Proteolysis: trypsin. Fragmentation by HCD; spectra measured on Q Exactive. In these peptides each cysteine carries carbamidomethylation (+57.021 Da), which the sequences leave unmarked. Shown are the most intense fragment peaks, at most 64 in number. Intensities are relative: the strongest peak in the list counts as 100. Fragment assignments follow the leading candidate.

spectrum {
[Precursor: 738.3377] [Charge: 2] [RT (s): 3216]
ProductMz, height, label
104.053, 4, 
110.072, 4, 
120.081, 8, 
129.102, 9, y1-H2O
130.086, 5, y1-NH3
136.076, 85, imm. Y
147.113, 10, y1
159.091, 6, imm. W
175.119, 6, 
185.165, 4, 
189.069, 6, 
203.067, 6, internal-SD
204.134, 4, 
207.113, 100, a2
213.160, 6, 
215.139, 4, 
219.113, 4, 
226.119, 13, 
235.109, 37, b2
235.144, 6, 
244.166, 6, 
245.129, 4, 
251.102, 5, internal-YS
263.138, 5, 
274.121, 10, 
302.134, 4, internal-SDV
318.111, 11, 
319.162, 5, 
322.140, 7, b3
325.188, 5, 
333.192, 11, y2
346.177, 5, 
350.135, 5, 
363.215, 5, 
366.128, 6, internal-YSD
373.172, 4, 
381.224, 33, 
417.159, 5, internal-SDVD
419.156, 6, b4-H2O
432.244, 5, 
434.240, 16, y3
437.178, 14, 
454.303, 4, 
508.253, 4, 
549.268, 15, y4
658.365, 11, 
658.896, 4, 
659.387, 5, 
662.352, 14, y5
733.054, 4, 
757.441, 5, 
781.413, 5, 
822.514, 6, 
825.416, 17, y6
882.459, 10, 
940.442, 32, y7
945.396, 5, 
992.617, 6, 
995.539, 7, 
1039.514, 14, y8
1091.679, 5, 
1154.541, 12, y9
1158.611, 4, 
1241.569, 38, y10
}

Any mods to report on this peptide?
No reportable modification.

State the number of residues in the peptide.
Peptide length = 12 residues.

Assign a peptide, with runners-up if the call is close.
AYSDVDYLDTWK (0.99)

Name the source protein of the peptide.
NADP-dependent oxidoreductase domain-containing protein (PSYICH_LOCUS6027, A0A9P0CJZ4), residues 134 to 145.

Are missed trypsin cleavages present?
Zero.

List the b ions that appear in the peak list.
b2 and b3.